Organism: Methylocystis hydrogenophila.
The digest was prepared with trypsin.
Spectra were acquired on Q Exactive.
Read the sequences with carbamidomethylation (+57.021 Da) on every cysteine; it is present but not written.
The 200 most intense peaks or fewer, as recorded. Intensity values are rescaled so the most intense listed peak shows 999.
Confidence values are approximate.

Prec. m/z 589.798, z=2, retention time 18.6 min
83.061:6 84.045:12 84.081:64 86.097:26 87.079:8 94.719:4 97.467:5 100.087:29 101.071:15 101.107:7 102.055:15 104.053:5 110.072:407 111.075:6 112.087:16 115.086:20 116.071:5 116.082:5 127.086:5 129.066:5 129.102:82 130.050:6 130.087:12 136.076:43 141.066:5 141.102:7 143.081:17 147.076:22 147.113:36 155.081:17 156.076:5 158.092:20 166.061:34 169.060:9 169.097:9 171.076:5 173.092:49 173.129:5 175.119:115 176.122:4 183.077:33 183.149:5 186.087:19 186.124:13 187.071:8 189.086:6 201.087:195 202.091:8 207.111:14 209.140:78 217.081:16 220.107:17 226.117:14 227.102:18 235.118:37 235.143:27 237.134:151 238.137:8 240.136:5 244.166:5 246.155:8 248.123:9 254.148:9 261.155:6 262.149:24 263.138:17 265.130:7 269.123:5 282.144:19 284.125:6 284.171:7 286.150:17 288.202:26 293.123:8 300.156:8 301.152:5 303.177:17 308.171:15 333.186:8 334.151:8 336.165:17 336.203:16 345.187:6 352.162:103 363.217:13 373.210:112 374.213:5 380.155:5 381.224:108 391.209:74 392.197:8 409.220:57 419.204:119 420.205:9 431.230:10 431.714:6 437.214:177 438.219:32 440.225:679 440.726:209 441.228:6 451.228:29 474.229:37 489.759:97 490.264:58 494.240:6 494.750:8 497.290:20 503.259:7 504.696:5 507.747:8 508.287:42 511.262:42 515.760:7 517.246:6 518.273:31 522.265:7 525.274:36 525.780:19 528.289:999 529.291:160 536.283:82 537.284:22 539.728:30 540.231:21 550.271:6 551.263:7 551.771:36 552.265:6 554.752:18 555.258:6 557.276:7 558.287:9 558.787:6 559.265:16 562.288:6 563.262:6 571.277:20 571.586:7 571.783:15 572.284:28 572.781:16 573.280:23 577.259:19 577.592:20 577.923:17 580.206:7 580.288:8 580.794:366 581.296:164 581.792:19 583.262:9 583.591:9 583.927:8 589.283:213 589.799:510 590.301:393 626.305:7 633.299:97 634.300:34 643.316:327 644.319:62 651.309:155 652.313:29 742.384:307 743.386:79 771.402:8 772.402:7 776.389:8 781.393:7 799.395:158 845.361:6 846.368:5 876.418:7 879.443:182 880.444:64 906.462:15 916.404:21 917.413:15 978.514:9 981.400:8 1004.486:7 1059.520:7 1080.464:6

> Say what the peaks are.
y1 +R = 175.119, y2 +Q = 303.177, y4 +PQ = 528.289, y5 +D = 643.316, y6 +V = 742.384, y7 +H = 879.443, y7++ = 440.225, y8 +V = 978.514, y8++ = 489.759, y9++ +A = 525.274, b2 +EA = 201.087, b3 +V = 300.156, b4 +H = 437.214, b5 +V = 536.283, b6 +D = 651.309, b8 +PQ = 876.418, b9 +Q = 1004.486, y1-NH3 = 158.092, y2-NH3 = 286.150, y4-NH3 = 511.262, y7-NH3++ = 431.714, b2-H2O = 183.077, b3-H2O = 282.144, b4-H2O = 419.204, b5-H2O = 518.273, b6-H2O = 633.299, a1 = 102.055, a2 = 173.092, a4 = 409.220, a5 = 508.287, precursor-H2O++ = 580.794, precursor++ = 589.799, int VH-CO = 209.140, int PQ = 226.117, int VH = 237.134, int AVH = 308.171, int VHV = 336.203, int HVD = 352.162, int VHVD = 451.228, imm. E-H2O = 84.045, imm. Q = 101.071, imm. H = 110.072, imm. R-NH3 = 112.087, imm. H 13C = 111.075, y1 13C = 176.122, b2 13C = 202.091, int VH 13C = 238.137, b4-H2O 13C = 420.205, b4 13C = 438.219, y7++ 13C = 440.726, y7++ 13C2 = 441.228, y8++ 13C = 490.264, y9++ 13C = 525.780, y4 13C = 529.291, b5 13C = 537.284, precursor-H2O++ 13C = 581.296, precursor++ 13C = 590.301, b6-H2O 13C = 634.300, y5 13C = 644.319, b6 13C = 652.313, y6 13C = 743.386, y7 13C = 880.444

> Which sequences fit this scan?
EAVHVDPQQR (prob. 0.99)

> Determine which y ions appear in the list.
y1, y2, y4, y5, y6, y7, y8 and y9.

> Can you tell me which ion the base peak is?
Ion: y4. m/z: 528.289. Corresponds to the last 4 residues (PQQR), charge 1+.

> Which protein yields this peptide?
SDR family NAD(P)-dependent oxidoreductase (F7D13_12040, A0ABX6EIU5, Methylocystis rosea), residues 104 to 113.